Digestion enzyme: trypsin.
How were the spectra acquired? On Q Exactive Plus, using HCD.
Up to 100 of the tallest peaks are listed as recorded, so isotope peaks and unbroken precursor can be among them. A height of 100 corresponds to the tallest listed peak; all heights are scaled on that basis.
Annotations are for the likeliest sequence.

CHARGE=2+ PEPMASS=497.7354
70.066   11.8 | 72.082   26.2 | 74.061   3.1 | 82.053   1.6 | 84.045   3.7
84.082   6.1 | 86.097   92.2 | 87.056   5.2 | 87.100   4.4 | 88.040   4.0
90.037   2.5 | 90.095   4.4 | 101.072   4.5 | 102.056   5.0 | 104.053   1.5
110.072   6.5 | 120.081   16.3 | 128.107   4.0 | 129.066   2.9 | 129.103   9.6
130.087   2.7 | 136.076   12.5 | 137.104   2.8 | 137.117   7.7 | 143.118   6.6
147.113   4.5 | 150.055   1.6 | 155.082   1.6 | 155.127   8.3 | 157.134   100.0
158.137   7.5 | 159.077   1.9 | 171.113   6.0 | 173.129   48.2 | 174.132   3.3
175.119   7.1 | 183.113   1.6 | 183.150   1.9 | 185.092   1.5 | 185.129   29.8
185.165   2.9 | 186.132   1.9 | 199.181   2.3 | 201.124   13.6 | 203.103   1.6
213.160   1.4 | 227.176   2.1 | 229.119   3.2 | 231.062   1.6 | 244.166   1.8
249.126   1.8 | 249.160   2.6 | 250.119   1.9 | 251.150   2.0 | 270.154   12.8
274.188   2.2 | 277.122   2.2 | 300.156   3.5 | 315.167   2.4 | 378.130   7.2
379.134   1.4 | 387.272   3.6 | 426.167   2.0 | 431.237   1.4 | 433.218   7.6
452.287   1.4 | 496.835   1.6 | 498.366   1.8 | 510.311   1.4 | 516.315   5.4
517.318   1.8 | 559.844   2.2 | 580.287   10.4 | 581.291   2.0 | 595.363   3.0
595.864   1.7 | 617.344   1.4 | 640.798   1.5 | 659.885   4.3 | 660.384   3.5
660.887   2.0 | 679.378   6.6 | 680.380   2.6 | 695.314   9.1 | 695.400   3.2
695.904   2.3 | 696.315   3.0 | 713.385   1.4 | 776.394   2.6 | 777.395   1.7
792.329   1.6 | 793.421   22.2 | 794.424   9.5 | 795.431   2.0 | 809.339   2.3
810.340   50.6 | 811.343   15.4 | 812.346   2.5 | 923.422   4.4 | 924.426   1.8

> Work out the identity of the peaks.
155.127 [y1+], 270.154 [y2+], 433.218 [y3+], 580.287 [y4+], 695.314 [y5+], 810.340 [y6+], 923.422 [y7+], 185.129 [b2+], 300.156 [b3+], 137.117 [y1-H2O+], 792.329 [y6-H2O+], 157.134 [a2+], 201.124 [int LD-CO], 229.119 [int LD], 231.062 [int DD], 378.130 [int DDF], 426.167 [int DFY], 86.097 [imm L/I], 88.040 [imm D], 120.081 [imm F], 136.076 [imm Y], 87.100 [imm L/I 13C], 158.137 [a2+ 13C], 186.132 [b2+ 13C], 379.134 [int DDF 13C], 581.291 [y4+ 13C], 696.315 [y5+ 13C], 811.343 [y6+ 13C], 812.346 [y6+ 13C2], 924.426 [y7+ 13C]

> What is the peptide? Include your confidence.
ALDDFYDK(+8) [very high]

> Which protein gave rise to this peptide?
V-type proton ATPase catalytic subunit A isoform 2 (Vha68-2, Q27331), residues 457 to 464.